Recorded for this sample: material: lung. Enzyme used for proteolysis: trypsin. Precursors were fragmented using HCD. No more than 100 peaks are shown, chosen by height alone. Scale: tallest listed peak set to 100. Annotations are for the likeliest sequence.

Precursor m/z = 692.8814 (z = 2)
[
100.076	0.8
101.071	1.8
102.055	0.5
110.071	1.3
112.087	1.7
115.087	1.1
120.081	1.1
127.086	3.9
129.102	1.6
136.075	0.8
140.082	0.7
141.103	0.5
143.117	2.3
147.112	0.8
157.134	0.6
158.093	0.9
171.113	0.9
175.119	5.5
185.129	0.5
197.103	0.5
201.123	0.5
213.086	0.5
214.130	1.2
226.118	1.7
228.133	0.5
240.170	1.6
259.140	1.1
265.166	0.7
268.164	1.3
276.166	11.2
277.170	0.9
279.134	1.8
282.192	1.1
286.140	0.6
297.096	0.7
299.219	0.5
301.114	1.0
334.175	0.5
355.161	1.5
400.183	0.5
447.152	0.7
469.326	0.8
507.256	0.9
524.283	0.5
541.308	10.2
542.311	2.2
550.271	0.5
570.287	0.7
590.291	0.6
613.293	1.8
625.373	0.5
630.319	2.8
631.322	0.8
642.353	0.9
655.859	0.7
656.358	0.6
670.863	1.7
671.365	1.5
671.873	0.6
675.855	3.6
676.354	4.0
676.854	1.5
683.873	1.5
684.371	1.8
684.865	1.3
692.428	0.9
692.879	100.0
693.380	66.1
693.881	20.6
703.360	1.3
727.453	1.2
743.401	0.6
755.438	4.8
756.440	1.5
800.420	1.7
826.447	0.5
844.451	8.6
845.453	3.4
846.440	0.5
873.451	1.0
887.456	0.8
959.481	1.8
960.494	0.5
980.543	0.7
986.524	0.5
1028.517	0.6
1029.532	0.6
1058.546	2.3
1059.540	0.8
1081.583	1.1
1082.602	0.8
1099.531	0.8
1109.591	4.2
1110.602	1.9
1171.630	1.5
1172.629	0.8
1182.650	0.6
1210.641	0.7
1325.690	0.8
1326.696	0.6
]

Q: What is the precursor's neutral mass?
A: 1383.748 Da = 2 × (m/z − 1.00728).

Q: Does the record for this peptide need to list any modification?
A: Yep: carbamidomethylation on the N-terminus.

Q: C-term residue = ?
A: The residue is arginine (R).

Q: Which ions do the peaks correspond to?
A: y1 = 175.119, y2 = 276.166, y5 = 630.319, y6 = 743.401, y7 = 844.451, y8 = 959.481, y9 = 1058.546, y10 = 1171.630, b1 = 214.130, b4 = 541.308, b5 = 642.353, b6 = 755.438, b8 = 980.543, b9 = 1109.591, b10 = 1210.641, y1-NH3 = 158.093, y2-NH3 = 259.140, y5-NH3 = 613.293, y7-H2O = 826.447, b4-NH3 = 524.283, a2 = 299.219, a10 = 1182.650, precursor-H2O^2 = 683.873, precursor-NH3^2 = 684.371, precursor^2 = 692.879, internal PQ = 226.118, internal PQE = 355.161, imm. Q = 101.071, imm. E = 102.055, imm. R-NH3 = 112.087, y2+i = 277.170, b4+i = 542.311, y5+i = 631.322, precursor^2+i = 693.380, precursor^2+2i = 693.881, b6+i = 756.440, y7+i = 845.453, y9+i = 1059.540, b9+i = 1110.602, y10+i = 1172.629

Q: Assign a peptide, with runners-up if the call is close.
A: (+57.02)-RLVDTLPQETR
Match confidence: very likely, 90%
Alternative assignments: none close